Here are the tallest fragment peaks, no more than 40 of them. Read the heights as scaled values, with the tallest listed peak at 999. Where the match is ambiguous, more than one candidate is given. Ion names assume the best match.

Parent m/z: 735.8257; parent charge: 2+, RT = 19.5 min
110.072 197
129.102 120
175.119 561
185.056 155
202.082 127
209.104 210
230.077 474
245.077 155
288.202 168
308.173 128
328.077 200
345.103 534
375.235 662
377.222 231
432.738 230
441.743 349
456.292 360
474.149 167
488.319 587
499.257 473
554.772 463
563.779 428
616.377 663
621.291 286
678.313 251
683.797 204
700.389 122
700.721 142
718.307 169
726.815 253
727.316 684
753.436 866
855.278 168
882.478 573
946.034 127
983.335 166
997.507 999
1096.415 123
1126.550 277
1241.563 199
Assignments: [(175.119, "y1"), (288.202, "y2"), (375.235, "y3"), (488.319, "y4"), (616.377, "y5"), (753.436, "y6"), (377.222, "y6++"), (882.478, "y7"), (441.743, "y7++"), (997.507, "y8"), (499.257, "y8++"), (1126.550, "y9"), (563.779, "y9++"), (621.291, "y10++"), (678.313, "y11++"), (230.077, "b2"), (345.103, "b3"), (474.149, "b4"), (855.278, "b7"), (983.335, "b8"), (1096.415, "b9"), (432.738, "y7-H2O++"), (554.772, "y9-H2O++"), (328.077, "b3-NH3"), (202.082, "a2"), (726.815, "prec-H2O++"), (727.316, "prec-NH3++"), (245.077, "internal-DE"), (110.072, "imm(H)")]
Proposed peptide: DNDEN[Deamidated]EHQLSLR
Chance of being right: 99%
Modified residues: deamidation on N5
Formula: C58H91N19O26
From protein: Nucleophosmin (NPM1, P06748)
Residues: 34-45
Order not shown by the fragments: none

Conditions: Species sampled: Homo sapiens. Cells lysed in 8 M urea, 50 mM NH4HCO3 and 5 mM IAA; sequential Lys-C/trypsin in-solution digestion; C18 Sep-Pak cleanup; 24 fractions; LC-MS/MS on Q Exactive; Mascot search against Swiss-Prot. The sample: run type: fraction series; strain: Hep3B; material: cells; health: hepatocellular carcinoma; method: Q Exactive, data-dependent LC-MS/MS; fraction: fraction 13. Fragmentation was done with HCD.